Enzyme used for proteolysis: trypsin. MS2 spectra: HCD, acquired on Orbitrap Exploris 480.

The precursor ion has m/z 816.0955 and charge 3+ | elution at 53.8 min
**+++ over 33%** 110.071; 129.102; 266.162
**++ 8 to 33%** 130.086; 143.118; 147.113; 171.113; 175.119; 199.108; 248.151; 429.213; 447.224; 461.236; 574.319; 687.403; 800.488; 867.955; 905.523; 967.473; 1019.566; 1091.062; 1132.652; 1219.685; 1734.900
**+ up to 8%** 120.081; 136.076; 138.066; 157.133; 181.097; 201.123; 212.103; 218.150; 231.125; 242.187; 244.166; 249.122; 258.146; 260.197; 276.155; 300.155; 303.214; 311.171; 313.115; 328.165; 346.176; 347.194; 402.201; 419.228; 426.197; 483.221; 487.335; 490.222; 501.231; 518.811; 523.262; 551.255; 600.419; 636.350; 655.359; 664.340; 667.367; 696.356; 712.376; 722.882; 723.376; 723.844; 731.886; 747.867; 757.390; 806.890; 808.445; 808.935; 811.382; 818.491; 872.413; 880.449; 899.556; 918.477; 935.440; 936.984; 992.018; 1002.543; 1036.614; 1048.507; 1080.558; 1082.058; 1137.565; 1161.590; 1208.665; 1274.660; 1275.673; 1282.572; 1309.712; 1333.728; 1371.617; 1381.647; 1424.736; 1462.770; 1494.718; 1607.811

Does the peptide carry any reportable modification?
No modifications to list.

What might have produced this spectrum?
HKPTFTPNVDTGDHVIIINAEK
Est. probability: 99%

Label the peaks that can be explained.
110.071 = imm H, 120.081 = imm F, 129.102 = y1-18, 130.086 = y1-17, 147.113 = y1, 171.113 = internal-PT-28, 181.097 = internal-PT-18, 199.108 = internal-PT, 212.103 = internal-PN, 248.151 = b2-18, 249.122 = internal-TF, 258.146 = y2-18, 266.162 = b2, 276.155 = y2, 311.171 = internal-PNV, 328.165 = internal-PTF-18, 346.176 = internal-PTF, 347.194 = y3, 426.197 = internal-PNVD, 447.224 = internal-PTFT, 461.236 = y4, 518.811 = y9^2, 574.319 = y5, 655.359 = y12^2, 687.403 = y6, 712.376 = b6, 800.488 = y7, 867.955 = y16^2, 880.449 = b16^2, 899.556 = y8, 918.477 = y17^2, 936.984 = b17^2, 992.018 = y18^2, 1036.614 = y9, 1082.058 = y20-18^2, 1091.062 = y20^2, 1137.565 = b10, 1208.665 = y11, 1309.712 = y12, 1424.736 = y13, 1734.900 = y16

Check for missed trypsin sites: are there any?
No missed sites.

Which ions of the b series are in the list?
b2, b6, b10, b16 and b17.

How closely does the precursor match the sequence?
Taking 816.0957 as the calculated m/z, the error equals -0.2 ppm.